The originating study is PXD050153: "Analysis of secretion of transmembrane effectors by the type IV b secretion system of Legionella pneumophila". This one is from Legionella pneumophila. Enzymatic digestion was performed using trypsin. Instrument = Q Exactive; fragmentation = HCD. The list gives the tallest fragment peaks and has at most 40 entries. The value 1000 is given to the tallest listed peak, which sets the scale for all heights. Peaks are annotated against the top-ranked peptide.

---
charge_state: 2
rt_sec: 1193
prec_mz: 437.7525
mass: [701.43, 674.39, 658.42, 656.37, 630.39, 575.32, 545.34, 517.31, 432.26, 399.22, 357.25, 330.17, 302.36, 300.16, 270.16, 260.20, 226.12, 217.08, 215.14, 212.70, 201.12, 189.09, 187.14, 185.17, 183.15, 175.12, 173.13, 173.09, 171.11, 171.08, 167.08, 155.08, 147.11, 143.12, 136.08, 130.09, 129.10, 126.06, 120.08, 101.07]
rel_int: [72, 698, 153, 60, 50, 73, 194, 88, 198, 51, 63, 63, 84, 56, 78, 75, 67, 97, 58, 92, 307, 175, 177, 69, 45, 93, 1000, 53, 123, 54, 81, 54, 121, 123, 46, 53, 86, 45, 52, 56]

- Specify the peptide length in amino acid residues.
  Number of residues: 8.

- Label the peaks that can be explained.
  y1 175.12
y4 432.26
y5 545.34
y6 674.39
b2 201.12
b3 330.17
y6-H2O 656.37
a2 173.13
IG-CO internal 143.12
IG internal 171.11
EIG internal 300.16
VEIG internal 399.22

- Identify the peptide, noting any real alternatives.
  TVEIGSIR
Confidence in the match: probable

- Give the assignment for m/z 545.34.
  Peak at m/z 545.34, assigned y5: the last 5 residues (IGSIR), charge 1+.

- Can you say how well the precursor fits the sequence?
  Using the theoretical m/z of 437.7533, one obtains an error of -1.8 ppm.